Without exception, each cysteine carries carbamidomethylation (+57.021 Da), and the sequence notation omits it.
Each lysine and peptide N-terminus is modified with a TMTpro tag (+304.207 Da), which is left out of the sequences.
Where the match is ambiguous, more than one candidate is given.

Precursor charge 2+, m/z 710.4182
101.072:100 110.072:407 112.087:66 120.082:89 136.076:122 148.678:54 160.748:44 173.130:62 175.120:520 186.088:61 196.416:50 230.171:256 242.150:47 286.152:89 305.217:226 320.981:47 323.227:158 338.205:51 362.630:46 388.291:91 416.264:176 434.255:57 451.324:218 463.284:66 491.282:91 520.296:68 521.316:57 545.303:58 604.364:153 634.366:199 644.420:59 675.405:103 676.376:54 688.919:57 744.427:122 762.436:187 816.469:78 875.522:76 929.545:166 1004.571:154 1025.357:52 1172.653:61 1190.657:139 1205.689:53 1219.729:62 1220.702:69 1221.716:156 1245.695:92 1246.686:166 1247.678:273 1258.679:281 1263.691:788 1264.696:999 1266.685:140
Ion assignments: 175.120 -> y1, 416.264 -> y3, 545.303 -> y4, 816.469 -> y7, 929.545 -> y8, 491.282 -> b2, 604.364 -> b3, 675.405 -> b4, 762.436 -> b5, 875.522 -> b6, 1004.571 -> b7, 1245.695 -> b9, 286.152 -> y2-NH3, 744.427 -> b5-H2O, 463.284 -> a2, 101.072 -> immonium Q, 112.087 -> immonium R-NH3, 305.217 -> tag ion
Possible sequences: {"GELASLELQR": 0.90}
Modified residues: only the fixed ones
Molecular formula: C55[13C]7H107N15[15N]2O20
Theoretical neutral mass: 1418.8054 Da
Precursor error: +11.6 ppm
Backbone bonds with an ion: 7 of 9
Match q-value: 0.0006
Source protein: Rootletin (Crocc, Q8CJ40)
Taxon: Mus musculus
Measured neutral mass: 1418.822 Da

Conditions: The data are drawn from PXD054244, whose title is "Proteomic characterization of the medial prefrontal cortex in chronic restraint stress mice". Sample organism: Mus musculus. Sample conditions: material: medial prefrontal cortex. The peptides result from digestion with trypsin. These spectra were measured on Orbitrap Fusion Lumos.